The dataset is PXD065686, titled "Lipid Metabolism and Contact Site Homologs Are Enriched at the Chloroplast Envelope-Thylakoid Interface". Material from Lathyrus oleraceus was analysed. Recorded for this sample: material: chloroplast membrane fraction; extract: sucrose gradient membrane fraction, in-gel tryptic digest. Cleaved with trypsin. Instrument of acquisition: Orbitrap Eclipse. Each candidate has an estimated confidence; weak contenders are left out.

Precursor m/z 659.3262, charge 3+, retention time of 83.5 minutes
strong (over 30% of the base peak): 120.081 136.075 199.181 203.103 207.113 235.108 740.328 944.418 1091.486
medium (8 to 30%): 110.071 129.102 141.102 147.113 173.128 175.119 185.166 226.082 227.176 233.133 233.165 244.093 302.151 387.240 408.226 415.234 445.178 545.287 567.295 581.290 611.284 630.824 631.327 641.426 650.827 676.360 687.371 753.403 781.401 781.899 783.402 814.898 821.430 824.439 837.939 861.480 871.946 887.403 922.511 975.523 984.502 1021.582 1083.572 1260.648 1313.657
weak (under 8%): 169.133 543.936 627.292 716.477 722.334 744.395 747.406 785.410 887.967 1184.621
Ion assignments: a_2 at 207.113, imm F at 120.081, imm Y at 136.075, b_2 at 235.108, y_7 at 984.502, y_13^2+ at 814.898, y_4 at 545.287, y_1-18 at 129.102, y_6 at 821.430, imm H at 110.071, y_3 at 408.226, y_1 at 147.113, internal PAM(ox)E at 445.178, y_10 at 1313.657, y_8 at 1083.572, y_9 at 1184.621, y_11-17^2+ at 722.334
Best match: SFLPAM(ox)ETVYYIHNFK
Confidence: confident
Alternative assignments: none
Modifications: oxidation on M6 | Formula: C94H134N20O25S | Theoretical neutral mass: 1974.9550 Da | Precursor mass error: +0.9 ppm | Matched intensity: 36% | Backbone bonds with an ion: 10 of 15 | Protein: DUF1995 domain-containing protein (KIW84_024099, A0A9D4YIH7) | Residues: 266-281 | Measured neutral mass: 1974.957 Da